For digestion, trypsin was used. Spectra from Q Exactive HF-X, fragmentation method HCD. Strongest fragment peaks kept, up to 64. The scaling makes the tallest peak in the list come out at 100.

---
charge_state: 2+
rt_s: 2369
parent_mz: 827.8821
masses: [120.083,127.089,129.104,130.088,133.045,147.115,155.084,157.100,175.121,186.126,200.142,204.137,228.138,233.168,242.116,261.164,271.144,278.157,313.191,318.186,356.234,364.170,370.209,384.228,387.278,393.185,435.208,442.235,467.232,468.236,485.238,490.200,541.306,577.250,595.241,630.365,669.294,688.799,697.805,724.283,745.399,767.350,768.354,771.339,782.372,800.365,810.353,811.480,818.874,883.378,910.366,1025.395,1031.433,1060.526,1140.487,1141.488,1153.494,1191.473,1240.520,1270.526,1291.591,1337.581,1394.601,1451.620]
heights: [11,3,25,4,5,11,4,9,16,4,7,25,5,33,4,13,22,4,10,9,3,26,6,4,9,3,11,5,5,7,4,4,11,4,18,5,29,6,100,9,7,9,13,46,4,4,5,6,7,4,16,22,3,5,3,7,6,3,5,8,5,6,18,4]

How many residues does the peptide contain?
The peptide is 14 residues long.

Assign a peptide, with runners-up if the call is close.
* IFGPSKDWEC(+57.02)AC(+57.02)GK (confidence 99%)

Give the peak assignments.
{"y1": 147.115, "y2": 204.137, "y3": 364.170, "y4": 435.208, "y5": 595.241, "y6": 724.283, "y7": 910.366, "y8": 1025.395, "y9": 1153.494, "y9²⁺": 577.250, "y10": 1240.520, "y11": 1337.581, "y11²⁺": 669.294, "y12": 1394.601, "y12²⁺": 697.805, "y13²⁺": 771.339, "b2": 261.164, "b3": 318.186, "b6": 630.365, "b7": 745.399, "b9": 1060.526, "b11": 1291.591, "b12": 1451.620, "y1-H2O": 129.104, "y1-NH3": 130.088, "y2-H2O": 186.126, "y12-H2O²⁺": 688.799, "a2": 233.168, "prec-H2O²⁺": 818.874, "internal-GP-CO": 127.089, "internal-GP": 155.084, "internal-GPS": 242.116, "internal-PSK": 313.191, "imm(F)": 120.083, "imm(C(cam))": 133.045}
Apparently also in the isolation window: GVNLEEQDPNYDMK [z=2] - b2 157.100, b3 271.144, y2 278.157, b4 384.228, y3 393.185, y6 767.350